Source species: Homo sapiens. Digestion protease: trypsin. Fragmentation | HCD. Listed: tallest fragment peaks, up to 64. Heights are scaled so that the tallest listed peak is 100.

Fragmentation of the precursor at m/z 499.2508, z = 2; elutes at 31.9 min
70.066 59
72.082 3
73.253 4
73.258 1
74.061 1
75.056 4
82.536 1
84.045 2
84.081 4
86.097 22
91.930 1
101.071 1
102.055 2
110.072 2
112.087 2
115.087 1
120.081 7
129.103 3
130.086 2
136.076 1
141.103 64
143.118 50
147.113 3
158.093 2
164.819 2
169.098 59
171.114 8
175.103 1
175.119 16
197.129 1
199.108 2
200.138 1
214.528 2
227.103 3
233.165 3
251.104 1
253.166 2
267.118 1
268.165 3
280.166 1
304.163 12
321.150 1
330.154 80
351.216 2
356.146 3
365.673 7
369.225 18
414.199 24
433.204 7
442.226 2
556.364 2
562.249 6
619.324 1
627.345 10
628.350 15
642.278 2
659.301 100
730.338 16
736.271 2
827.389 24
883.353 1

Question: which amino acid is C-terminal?
Arginine (R)

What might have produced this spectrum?
GIPAPEEER - very high

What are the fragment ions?
659.30 is y5, 330.15 is y5²⁺, 141.10 is internal PA-CO, 169.10 is internal PA, 70.07 is imm. P, 143.12 is a2, 414.20 is y7²⁺, 827.39 is y7, 86.10 is imm. L/I, 730.34 is y6, 175.12 is y1, 304.16 is y2, 171.11 is b2, 433.20 is y3, 365.67 is y6²⁺, 562.25 is y4, 356.15 is internal PEE, 268.17 is b3, 227.10 is internal PE, 158.09 is y1-NH3, 102.06 is imm. E, 642.28 is y5-NH3, 84.05 is imm. E-H2O, 112.09 is imm. R-NH3, 199.11 is internal PE-CO, 321.15 is y5-H2O²⁺